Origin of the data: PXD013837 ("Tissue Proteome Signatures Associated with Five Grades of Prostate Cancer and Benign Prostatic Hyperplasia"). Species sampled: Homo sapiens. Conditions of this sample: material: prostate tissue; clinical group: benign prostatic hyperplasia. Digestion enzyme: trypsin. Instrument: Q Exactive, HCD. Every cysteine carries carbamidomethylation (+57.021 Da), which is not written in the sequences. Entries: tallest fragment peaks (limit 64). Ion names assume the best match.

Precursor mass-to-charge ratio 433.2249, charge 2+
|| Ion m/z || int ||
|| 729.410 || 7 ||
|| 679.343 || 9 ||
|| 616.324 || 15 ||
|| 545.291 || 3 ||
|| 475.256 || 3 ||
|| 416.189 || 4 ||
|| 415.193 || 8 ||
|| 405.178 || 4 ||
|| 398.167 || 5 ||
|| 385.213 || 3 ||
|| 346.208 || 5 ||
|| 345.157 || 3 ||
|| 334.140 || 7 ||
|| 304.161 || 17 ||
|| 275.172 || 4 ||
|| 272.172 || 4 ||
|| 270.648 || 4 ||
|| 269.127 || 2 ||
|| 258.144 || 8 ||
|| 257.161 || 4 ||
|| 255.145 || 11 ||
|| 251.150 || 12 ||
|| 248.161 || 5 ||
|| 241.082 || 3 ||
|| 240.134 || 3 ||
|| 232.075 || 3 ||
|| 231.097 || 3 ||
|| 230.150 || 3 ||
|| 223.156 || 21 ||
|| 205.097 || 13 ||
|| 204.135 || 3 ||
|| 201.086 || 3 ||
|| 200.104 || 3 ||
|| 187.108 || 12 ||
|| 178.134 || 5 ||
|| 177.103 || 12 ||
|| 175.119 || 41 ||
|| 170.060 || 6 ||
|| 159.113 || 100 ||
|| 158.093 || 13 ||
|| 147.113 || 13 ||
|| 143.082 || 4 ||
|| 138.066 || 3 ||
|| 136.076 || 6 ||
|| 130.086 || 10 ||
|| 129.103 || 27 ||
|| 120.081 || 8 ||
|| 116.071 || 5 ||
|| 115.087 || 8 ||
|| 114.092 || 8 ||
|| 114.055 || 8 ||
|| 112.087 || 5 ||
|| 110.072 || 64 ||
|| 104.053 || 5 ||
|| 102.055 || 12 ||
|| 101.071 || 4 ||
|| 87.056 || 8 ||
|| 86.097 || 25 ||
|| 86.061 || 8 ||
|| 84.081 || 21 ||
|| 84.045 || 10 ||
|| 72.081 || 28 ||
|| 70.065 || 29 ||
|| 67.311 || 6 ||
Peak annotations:
147.113 → y1 +K
275.172 → y2 +Q
346.208 → y3 +A
475.256 → y4 +E
679.343 → y6 +GF
187.108 → b2 +SV
129.103 → y1-H2O
130.086 → y1-NH3
257.161 → y2-H2O
258.144 → y2-NH3
159.113 → a2
334.140 → int. GFE
405.178 → int. GFEA
72.081 → imm(V)
84.045 → imm(E-H2O)
84.081 → imm(K-NH3)
101.071 → imm(Q)
102.055 → imm(E)
120.081 → imm(F)
Best hit: SVGFEAQK
Reliability: 98%
Modified residues: none
Chemical formula: C38H60N10O13
Theoretical neutral mass: 864.4341 Da
Mass error: +1.3 ppm
Explained intensity: 40%